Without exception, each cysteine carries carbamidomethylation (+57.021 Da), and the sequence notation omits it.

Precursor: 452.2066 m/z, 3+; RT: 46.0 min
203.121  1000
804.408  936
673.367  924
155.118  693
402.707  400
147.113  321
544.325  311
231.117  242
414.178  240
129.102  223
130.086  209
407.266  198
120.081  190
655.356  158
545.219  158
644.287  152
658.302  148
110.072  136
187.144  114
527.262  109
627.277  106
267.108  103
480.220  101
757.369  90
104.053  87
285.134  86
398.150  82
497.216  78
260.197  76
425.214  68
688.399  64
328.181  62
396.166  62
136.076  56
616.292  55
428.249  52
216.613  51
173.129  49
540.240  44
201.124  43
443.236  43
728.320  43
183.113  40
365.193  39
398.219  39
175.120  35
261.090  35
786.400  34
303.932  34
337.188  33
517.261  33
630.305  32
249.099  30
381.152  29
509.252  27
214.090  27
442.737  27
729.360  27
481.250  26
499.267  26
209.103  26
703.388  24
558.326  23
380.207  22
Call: HADGVFTSDYSR
Chance of being right: 90%
Matched intensity: 8%
Bond coverage: 7 of 11
From protein: VIP peptides (Vip, P32648)
Location: 81-92
Organism: Mus musculus
Annotation: 175.120 -> y(1); 425.214 -> y(3); 540.240 -> y(4); 728.320 -> y(6); 209.103 -> b(2); 381.152 -> b(4); 480.220 -> b(5); 110.072 -> immonium H; 120.081 -> immonium F; 136.076 -> immonium Y
Likely also present: VMEHFIK (2+, m/z 452.24): 147.113 -> y(1); 231.117 -> b(2); 260.197 -> y(2); 407.266 -> y(3); 497.216 -> b(4); 544.325 -> y(4); 644.287 -> b(5); 673.367 -> y(5); 757.369 -> b(6); 804.408 -> y(6)

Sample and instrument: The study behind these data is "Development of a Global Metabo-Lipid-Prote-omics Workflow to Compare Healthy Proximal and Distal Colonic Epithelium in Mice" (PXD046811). Taxonomy: Mus musculus. Digestion enzyme: trypsin. Note that the data were acquired on Q Exactive HF-X with HCD fragmentation.